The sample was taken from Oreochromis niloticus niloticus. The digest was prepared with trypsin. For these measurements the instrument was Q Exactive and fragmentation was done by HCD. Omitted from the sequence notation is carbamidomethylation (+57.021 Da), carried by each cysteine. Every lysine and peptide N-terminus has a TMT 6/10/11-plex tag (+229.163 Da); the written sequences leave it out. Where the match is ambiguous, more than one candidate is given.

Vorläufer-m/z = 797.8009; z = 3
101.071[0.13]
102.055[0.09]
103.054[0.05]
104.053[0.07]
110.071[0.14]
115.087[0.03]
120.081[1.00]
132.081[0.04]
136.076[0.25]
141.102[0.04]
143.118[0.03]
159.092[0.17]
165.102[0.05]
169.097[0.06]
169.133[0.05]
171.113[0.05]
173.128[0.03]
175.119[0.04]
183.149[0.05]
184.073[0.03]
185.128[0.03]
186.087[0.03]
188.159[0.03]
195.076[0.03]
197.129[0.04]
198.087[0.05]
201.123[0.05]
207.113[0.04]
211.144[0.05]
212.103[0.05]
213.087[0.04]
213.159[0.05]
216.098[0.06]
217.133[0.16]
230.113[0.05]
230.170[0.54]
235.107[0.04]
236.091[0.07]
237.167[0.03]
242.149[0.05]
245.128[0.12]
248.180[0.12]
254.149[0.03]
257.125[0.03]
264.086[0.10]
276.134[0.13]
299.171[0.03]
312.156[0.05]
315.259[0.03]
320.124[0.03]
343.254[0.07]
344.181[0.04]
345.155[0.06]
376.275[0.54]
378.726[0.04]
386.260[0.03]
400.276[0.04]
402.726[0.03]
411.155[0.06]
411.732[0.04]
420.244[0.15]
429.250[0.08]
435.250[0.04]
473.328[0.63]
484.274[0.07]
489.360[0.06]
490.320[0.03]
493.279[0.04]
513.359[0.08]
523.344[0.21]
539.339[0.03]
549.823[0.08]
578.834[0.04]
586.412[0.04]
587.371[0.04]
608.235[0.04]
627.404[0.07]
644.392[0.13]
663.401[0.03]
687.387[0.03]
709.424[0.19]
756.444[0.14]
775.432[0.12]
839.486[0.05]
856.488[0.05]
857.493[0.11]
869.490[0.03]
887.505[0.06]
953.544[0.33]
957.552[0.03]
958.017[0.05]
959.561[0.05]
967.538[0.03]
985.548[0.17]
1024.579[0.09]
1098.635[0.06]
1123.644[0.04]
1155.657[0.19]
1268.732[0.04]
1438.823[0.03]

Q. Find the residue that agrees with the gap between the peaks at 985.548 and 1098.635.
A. The gap is 113.087, which matches leucine or isoleucine (L/I), residue mass 113.084.

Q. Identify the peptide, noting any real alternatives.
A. IGLNETQLGIVAPFWFK [99%]

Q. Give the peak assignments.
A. 376.275 y1, 523.344 y2, 709.424 y3, 856.488 y4, 953.544 y5, 1024.579 y6, 1123.644 y7, 343.254 b1, 400.276 b2, 513.359 b3, 627.404 b4, 756.444 b5, 857.493 b6, 985.548 b7, 1098.635 b8, 1155.657 b9, 1268.732 b10, 839.486 b6-H2O, 967.538 b7-H2O, 315.259 a1, 957.552 a7, 141.102 int(AP-CO), 143.118 int(GL-CO), 169.097 int(AP), 171.113 int(GL), 212.103 int(TQ-H2O), 213.159 int(IV), 217.133 int(PF-CO), 230.113 int(TQ), 242.149 int(QL), 245.128 int(PF), 299.171 int(QLG), 101.071 imm Q, 102.055 imm E, 120.081 imm F, 159.092 imm W, 230.170 whole tag

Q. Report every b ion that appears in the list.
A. b1, b2, b3, b4, b5, b6, b7, b8, b9 and b10.

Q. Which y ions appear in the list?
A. y1, y2, y3, y4, y5, y6 and y7.

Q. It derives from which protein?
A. Enoyl-CoA delta isomerase 1, mitochondrial (ECI1, A0A669EVV5), residues 175 to 191.